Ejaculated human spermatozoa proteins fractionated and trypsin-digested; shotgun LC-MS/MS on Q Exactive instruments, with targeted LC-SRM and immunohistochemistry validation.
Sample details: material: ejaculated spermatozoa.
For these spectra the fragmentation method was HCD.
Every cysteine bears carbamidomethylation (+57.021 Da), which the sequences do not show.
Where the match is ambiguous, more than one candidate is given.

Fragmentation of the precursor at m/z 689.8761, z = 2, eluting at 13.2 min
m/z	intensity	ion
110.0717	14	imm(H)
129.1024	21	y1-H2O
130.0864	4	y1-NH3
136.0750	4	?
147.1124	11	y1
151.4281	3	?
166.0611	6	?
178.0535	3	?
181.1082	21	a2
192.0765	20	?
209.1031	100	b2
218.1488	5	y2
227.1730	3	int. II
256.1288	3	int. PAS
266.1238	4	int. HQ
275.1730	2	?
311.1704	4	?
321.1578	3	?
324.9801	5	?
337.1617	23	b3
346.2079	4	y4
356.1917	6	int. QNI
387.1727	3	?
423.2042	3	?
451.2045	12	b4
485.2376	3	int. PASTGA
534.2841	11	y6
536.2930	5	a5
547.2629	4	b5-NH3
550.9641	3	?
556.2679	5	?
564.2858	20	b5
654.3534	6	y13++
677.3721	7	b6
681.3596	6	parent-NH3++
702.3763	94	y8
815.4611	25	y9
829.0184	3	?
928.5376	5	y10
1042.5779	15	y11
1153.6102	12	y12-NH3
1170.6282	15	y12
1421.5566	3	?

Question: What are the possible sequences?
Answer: {"AHQNIIPASTGAAK": "99%"}

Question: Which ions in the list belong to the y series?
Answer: y1, y2, y4, y6, y8, y9, y10, y11, y12 and y13.

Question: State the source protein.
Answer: Glyceraldehyde-3-phosphate dehydrogenase, testis-specific (GAPDHS, O14556), residues 274 to 287.

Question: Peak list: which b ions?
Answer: b2, b3, b4, b5 and b6.

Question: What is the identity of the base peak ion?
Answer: The annotation at m/z 209.1031 is b2, which stands for the first 2 residues (AH), charge 1+.